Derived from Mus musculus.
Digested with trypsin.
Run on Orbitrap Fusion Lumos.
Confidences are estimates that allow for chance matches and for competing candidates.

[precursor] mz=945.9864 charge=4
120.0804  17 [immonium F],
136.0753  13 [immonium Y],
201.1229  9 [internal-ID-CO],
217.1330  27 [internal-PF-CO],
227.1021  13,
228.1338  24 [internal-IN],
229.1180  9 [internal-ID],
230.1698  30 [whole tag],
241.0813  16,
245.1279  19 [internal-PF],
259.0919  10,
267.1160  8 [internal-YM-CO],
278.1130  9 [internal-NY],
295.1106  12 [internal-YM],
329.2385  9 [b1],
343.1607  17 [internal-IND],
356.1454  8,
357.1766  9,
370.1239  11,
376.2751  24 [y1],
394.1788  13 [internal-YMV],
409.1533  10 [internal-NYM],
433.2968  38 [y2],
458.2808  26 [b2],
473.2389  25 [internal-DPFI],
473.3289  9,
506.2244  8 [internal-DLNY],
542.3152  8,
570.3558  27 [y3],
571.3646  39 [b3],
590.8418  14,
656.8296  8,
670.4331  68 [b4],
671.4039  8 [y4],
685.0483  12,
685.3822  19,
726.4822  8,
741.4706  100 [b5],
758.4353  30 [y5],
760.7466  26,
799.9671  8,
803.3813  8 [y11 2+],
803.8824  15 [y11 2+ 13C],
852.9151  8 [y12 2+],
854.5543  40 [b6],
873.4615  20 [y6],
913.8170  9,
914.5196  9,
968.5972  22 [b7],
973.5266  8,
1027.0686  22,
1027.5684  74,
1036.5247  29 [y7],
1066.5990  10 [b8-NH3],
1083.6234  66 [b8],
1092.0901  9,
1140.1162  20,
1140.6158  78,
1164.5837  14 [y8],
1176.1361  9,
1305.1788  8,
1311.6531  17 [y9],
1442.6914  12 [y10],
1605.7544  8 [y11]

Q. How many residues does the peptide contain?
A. 28 residues.

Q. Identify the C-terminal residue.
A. That is lysine (K).

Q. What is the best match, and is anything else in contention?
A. (tmt)-VEIVAINDPFIDLNYMVYMFQYDSTHGK(tmt) 99%